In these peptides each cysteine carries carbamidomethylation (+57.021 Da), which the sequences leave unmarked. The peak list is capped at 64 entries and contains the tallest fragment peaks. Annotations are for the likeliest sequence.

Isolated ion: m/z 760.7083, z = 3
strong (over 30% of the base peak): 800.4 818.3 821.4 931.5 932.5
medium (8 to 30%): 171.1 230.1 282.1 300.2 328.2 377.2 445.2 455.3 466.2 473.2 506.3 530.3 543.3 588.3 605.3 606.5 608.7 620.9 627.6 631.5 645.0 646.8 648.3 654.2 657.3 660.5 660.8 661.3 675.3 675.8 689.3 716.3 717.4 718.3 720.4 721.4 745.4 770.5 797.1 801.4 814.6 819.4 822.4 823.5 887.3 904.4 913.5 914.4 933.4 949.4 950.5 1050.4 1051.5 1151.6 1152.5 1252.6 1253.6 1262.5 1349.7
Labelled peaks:
377.2	y3
455.3	b5-H2O
466.2	b9 2+
473.2	b5
506.3	y4
588.3	b6
605.3	y5
675.8	y12 2+
689.3	a7
717.4	b7
720.4	y6
721.4	y6 isotope
800.4	b8-H2O
818.3	b8
821.4	y7
822.4	y7 isotope
904.4	y16 2+
913.5	b9-H2O
931.5	b9
932.5	b9 isotope
949.4	y8
1050.4	y9
1051.5	y9 isotope
1151.6	y10
1152.5	y10 isotope
1252.6	y11
1253.6	y11 isotope
1349.7	y12
Proposed sequence: KGTSVDETLPTTTQTDVETEK
How sure: 0.99
Alternatives: n/a
Modified residues: none | Molecular formula: C94H158N24O41 | Monoisotopic mass: 2279.1016 Da | Explained intensity: 59% | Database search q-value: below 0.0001 | Residues whose order the peaks leave open: K1-V5, T19-K21

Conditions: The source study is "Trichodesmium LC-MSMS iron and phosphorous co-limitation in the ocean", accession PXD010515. Sample species: Trichodesmium erythraeum IMS101. Sample details: strain: IMS101. The proteins underwent trypsin digestion. Instrument used: Orbitrap Fusion. Fragment tolerance: 0.5 m/z.